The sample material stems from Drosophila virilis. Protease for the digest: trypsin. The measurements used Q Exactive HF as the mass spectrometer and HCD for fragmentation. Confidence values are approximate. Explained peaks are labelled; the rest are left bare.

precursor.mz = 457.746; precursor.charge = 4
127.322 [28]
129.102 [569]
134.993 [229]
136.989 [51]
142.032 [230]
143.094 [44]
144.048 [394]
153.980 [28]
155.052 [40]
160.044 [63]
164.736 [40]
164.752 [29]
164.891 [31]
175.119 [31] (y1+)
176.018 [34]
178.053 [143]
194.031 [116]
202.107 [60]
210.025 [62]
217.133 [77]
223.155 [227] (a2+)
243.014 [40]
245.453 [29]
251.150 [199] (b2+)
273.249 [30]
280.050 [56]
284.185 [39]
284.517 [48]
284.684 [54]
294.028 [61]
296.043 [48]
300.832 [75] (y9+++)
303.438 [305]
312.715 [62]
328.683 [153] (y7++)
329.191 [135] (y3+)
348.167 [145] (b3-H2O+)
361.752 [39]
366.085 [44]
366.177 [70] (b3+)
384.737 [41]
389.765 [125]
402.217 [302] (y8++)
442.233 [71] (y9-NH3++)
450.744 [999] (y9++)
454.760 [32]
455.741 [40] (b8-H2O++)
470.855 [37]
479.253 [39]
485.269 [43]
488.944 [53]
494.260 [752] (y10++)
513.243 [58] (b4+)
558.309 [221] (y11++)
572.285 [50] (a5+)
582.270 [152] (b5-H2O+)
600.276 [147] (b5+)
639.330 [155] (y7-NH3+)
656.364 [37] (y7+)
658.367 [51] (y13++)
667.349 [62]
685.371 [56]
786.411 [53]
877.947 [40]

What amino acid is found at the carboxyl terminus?
It is arginine (R).

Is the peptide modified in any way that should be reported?
No modifications to list.

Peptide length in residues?
17 amino acid residues.

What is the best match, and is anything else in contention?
{"HIDFSLKSPFGGGRPGR": "99%"}

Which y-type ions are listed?
y1, y3, y7, y8, y9, y10, y11 and y13.

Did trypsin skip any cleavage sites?
Missed sites: 1, after K7.